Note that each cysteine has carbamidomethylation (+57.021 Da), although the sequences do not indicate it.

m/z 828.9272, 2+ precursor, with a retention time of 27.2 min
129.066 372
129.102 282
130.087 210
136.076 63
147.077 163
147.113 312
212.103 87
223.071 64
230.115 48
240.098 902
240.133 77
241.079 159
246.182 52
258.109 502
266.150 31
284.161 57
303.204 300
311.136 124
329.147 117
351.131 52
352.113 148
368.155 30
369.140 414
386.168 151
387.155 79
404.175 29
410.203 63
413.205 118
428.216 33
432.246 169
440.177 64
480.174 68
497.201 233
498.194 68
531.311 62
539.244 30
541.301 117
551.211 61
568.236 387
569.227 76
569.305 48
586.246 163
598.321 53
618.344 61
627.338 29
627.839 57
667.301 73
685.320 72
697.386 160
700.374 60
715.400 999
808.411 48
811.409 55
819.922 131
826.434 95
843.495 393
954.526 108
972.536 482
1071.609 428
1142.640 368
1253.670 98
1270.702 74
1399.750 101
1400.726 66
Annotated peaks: {"y1 +K": 147.11, "y2 +V": 246.18, "y3 +G": 303.20, "y4 +E": 432.25, "y5 +V": 531.31, "y6 +S": 618.34, "y7 +P": 715.40, "y8 +K": 843.50, "y9 +E": 972.54, "y10 +V": 1071.61, "y11 +A": 1142.64, "y12 +Q": 1270.70, "y13 +E": 1399.75, "y13²⁺": 700.37, "b2 +EQ": 258.11, "b3 +E": 387.16, "b5 +QA": 586.25, "b6 +V": 685.32, "y1-H2O": 129.10, "y1-NH3": 130.09, "y7-H2O": 697.39, "y9-H2O": 954.53, "y12-NH3": 1253.67, "y12-NH3²⁺": 627.34, "b2-H2O": 240.10, "b2-NH3": 241.08, "b3-H2O": 369.14, "b4-H2O": 497.20, "b5-H2O": 568.24, "b5-NH3": 569.23, "b6-H2O": 667.30, "a2": 230.12, "precursor-H2O²⁺": 819.92, "int. PSV-H2O": 266.15, "int. PSV": 284.16, "int. EQA-H2O": 311.14, "int. EQA": 329.15, "int. QEQ-H2O": 368.16, "int. QEQ": 386.17, "int. PSVE": 413.21, "int. EQAV": 428.22}
Peptide: EQEQAVEKPSVEGVK, almost certain, 99%
PTMs: none
Mass error: +1.9 ppm
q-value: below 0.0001
Species: Toxoplasma gondii
Order not fixed by the main ion series: E1-Q2

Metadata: The sample originates from Toxoplasma gondii RH. Sample conditions: strain: RH; material: tachyzoites (purified from human foreskin fibroblasts); treatment: biotin 160 µM; time: 18 h; medium: D10 medium on human foreskin fibroblasts; extract: streptavidin pull-down of biotinylated proteins, on-bead trypsin digest. The peptides come from proteins digested with trypsin. MS instrument: Q Exactive.